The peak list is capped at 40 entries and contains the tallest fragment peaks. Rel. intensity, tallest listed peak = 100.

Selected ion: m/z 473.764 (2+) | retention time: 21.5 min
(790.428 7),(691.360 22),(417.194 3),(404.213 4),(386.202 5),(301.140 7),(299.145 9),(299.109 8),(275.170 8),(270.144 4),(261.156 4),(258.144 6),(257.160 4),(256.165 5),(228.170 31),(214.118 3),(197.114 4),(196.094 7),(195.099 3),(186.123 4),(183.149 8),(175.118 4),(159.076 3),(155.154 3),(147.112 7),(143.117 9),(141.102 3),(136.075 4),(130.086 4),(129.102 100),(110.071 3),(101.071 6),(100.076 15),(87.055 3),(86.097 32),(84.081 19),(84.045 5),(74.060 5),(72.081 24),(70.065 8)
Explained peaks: y1 (147.112), y2 (275.170), y3 (404.213), y6 (691.360), y7 (790.428), b2 (256.165), y1-NH3 (130.086), y2-H2O (257.160), y2-NH3 (258.144), y3-H2O (386.202), a1 (129.102), a2 (228.170), int SSIE (417.194), Imm-V (72.081), Imm-E-H2O (84.045), Imm-K-NH3 (84.081), Imm-L/I (86.097), Imm-Q (101.071)
Possible sequences:
  (+57.02)-VVSSIEQK (fairly confident)
PTMs: carbamidomethylation on the N-terminus
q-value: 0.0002
Order not shown by the fragments: S3-I5

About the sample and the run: Sample conditions: material: lung. The digestion used trypsin. Fragmentation mode: HCD.